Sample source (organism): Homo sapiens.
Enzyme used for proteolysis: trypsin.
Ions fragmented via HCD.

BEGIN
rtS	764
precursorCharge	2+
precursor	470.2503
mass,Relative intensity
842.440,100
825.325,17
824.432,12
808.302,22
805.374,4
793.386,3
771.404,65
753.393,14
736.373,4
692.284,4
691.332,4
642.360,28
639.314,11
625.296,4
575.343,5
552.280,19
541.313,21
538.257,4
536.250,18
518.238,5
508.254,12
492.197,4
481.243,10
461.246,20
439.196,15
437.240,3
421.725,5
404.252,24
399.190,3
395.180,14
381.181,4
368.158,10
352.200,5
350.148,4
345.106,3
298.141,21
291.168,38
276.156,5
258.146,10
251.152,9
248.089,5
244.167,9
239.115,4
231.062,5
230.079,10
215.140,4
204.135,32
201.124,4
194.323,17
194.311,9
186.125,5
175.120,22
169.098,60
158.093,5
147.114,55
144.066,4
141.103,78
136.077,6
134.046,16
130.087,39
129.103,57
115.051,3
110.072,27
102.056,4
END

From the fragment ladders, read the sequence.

The uncharged mass of the precursor at m/z 470.2503 (2+) is 938.486 Da.

In the y series, reading runs from the C-terminus and begins at water plus a proton (19.018):
y1 147.114: +128.096 = K
y2 204.135: +57.021 = G
y3 291.168: +87.033 = S
y4 404.252: +113.084 = L/I
y5 541.313: +137.061 = H
y6 642.360: +101.047 = T
y7 771.404: +129.044 = E
y8 842.440: +71.036 = A
Difference between MH+ and the last y ion: 97.05 = P

b series, N-terminal end first, starting from the mass of a proton (1.007):
b2 169.098: +168.091 = a gap, perhaps A + P
b3 298.141: +129.043 = E
b4 399.190: +101.049 = T
b5 536.250: +137.060 = H
b7 736.373: +200.123 = a gap, perhaps L/I + S, or T + V
b8 793.386: +57.013 = G
What remains between the final b ion and the whole peptide (MH+, less water)? 128.10 = K

The matching peptide is PAETHLSGK; 938.482 Da is its calculated mass. The steps do not tell L from I, so the letters chosen there are not shown by the ladders.

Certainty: very strong
Peaks accounted for:
y8+: 842.440
a2+: 141.103
y7+: 771.404
b2+: 169.098
y1-H2O+: 129.103
y1+: 147.114
y1-NH3+: 130.087
y3+: 291.168
y2+: 204.135
y6+: 642.360
imm H: 110.072
y4+: 404.252
b3+: 298.141
y5+: 541.313
precursor-H2O++: 461.246
b5+: 536.250
int(AETH): 439.196
y7-H2O+: 753.393
y8-H2O+: 824.432
a5+: 508.254
int(LSG): 258.146
int(ETH): 368.158
int(ETHL): 481.243
int(HL): 251.152
y2-H2O+: 186.125
y8++: 421.725
b5-H2O+: 518.238
int(THL): 352.200
imm E: 102.056
int(ETH-H2O): 350.148
int(TH): 239.115
b7+: 736.373
int(LS): 201.124
b4-H2O+: 381.181
b8+: 793.386
b4+: 399.190